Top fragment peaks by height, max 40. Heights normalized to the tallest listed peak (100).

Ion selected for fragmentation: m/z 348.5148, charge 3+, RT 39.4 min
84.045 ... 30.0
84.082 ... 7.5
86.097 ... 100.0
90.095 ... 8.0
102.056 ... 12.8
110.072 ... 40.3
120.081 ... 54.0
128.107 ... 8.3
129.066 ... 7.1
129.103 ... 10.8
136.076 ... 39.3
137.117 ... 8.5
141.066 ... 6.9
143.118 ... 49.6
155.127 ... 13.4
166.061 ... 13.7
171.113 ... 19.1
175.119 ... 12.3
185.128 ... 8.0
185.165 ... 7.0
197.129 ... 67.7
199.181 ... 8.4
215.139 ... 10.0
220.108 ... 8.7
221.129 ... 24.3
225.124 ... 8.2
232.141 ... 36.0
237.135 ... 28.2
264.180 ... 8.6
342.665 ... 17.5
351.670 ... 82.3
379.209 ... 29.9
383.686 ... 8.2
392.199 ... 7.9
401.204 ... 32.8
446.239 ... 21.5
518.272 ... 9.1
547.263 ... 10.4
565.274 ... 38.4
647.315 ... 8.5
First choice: ELVHGEFGR
How sure: 0.99
PTMs: none
Elemental formula: C46H70N14O14
Calculated monoisotopic mass: 1042.5196 Da
Backbone bonds with an ion: 6 of 8
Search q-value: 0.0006
Source protein: Putative tRNA pseudouridine synthase Pus10 (Pus10, Q9VPK7)
Location: 454-462
Taxon: Drosophila melanogaster
Stretches of unproven order: E1-L2, G5-E6
Interpreted peaks: 84.045 (imm(E-H2O)) | 86.097 (imm(L/I)) | 102.056 (a1) | 110.072 (imm(H)) | 120.081 (imm(F)) | 175.119 (y1) | 215.139 (a2) | 225.124 (b2-H2O) | 232.141 (y2) | 237.135 (internal VH) | 342.665 (y6-H2O 2+) | 351.670 (y6 2+) | 379.209 (y3) | 392.199 (y7-H2O 2+) | 401.204 (y7 2+) | 518.272 (b5-H2O) | 547.263 (y5-H2O) | 565.274 (y5) | 647.315 (b6-H2O)

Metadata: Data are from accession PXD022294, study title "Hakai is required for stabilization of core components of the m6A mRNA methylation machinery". Material from Drosophila melanogaster was analysed. Sample conditions: strain: S2R+; material: cells; silac mix: Hakai knockdown (heavy) vs lacZ control knockdown (light), forward. The proteins underwent trypsin digestion. Instrument used: Q Exactive Plus. Fragmentation used: HCD.